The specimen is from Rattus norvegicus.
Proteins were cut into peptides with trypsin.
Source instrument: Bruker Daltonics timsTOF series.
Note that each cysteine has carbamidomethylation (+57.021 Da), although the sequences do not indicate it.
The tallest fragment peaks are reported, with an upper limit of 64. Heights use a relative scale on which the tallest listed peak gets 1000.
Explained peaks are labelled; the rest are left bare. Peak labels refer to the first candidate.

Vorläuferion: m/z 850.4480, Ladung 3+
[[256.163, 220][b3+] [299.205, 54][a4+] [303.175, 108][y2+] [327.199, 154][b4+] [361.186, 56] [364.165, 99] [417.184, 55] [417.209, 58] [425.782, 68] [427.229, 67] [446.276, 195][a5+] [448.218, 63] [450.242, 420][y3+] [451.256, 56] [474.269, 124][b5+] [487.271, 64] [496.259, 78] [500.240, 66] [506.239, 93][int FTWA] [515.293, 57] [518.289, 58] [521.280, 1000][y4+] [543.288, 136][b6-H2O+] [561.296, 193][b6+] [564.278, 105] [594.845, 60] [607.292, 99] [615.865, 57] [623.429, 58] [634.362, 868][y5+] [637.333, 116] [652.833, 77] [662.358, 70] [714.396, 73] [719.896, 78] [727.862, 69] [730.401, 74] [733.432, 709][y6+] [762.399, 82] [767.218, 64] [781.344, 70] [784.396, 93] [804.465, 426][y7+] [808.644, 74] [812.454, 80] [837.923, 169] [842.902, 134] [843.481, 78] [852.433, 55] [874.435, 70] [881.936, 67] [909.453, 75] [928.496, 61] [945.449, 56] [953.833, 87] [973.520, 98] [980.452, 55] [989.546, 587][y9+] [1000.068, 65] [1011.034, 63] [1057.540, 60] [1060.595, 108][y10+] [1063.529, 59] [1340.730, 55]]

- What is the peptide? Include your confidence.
  AAIAFSFFSIFTWAGQAVLAFQR [secure]

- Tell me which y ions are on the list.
  y2, y3, y4, y5, y6, y7, y9 and y10.

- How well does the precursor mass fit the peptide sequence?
  The m/z calculates to 850.4495, so the error is -1.8 ppm.

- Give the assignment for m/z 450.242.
  m/z 450.242 corresponds to y3+, i.e. the last 3 residues (FQR), charge 1+.

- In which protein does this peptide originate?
  Synaptogyrin-1 (Syngr1, Q62876), residues 149 to 171.